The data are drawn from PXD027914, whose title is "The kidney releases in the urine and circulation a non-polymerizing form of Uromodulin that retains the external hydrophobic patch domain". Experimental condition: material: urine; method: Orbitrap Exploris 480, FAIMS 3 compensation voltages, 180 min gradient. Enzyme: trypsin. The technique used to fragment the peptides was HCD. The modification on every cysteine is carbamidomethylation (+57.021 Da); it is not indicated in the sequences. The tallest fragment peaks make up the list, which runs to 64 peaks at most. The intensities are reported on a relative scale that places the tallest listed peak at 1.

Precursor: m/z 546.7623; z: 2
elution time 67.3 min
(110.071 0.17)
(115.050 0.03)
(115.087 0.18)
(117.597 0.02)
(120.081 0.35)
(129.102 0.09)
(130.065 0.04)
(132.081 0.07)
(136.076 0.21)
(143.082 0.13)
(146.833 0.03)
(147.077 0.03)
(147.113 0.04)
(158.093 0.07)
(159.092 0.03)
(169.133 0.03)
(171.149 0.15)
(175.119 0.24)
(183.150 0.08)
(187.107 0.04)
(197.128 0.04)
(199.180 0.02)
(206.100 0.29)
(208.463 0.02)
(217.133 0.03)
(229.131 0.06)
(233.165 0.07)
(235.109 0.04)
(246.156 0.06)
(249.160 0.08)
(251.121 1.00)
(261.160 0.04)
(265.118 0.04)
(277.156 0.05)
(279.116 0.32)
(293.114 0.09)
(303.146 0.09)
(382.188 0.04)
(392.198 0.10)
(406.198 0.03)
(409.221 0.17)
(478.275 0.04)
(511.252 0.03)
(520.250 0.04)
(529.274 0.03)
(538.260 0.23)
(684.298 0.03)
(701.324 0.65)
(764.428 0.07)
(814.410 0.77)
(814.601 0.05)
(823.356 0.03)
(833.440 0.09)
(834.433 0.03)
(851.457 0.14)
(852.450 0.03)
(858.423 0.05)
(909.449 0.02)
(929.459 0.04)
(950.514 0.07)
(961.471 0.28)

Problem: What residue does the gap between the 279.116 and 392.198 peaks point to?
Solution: That is a gap of 113.082, so it matches leucine or isoleucine (L/I) (residue mass 113.084).

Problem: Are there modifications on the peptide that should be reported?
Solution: No.

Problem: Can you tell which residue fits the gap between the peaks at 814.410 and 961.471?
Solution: The two peaks differ by 147.061; this matches phenylalanine (F), residue mass 147.068.

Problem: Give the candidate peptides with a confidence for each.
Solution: MFLYEYAR
Conf.: 99%

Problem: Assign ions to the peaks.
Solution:
a2	251.121
y6	814.410
y5	701.324
imm F	120.081
b2	279.116
y7	961.471
y1	175.119
y4	538.260
imm Y	136.076
y3	409.221
b3	392.198
int. YE	293.114
int. LY-CO	249.160
y1-NH3	158.093
int. FL-CO	233.165
y2-NH3	229.131
y2	246.156
int. LY	277.156
int. FL	261.160
int. YE-CO	265.118
y4-H2O	520.250
int. YA	235.109
b5	684.298
int. LYE	406.198